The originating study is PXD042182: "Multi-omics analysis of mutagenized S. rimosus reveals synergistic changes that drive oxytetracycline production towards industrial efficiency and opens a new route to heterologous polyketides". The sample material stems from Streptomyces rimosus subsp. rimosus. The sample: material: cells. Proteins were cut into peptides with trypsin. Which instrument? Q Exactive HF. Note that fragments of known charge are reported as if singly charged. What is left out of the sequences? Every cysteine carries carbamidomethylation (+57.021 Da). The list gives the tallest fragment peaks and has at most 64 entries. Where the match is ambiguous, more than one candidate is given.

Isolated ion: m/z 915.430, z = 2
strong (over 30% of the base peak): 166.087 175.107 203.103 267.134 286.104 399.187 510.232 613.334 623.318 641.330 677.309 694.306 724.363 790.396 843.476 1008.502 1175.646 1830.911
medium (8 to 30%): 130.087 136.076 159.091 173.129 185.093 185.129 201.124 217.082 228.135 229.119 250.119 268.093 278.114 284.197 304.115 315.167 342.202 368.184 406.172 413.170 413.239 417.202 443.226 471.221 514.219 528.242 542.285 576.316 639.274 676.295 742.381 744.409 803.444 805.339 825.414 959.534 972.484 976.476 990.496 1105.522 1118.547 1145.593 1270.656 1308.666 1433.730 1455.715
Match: DTSINYQPTGSGAGITTF
P(correct): 90%
Modifications: none
Elemental formula: C79H120N20O30
Calculated mass: 1828.8479 Da
Matched intensity: 32%
Cleavages seen: 8 of 17
From protein: Phosphate-binding protein (pstS1, A0ABY3Z5U7)
Precursor neutral mass: 1828.845 Da
Termini: one end was not made by the enzyme
Identified fragments: Y immonium = 136.08 | y1 = 166.09 | b2 = 217.08 | y2 = 267.13 | b3-H2O = 286.10 | b3 = 304.12 | internal SIN = 315.17 | y3 = 368.18 | b4-H2O = 399.19 | internal NYQ = 406.17 | b4 = 417.20 | internal PTGSGA = 471.22 | b5-NH3 = 514.22 | b6-H2O = 676.30 | b6 = 694.31 | b7-NH3 = 805.34 | y11-H2O = 990.50 | y11 = 1008.50 | y12-H2O = 1118.55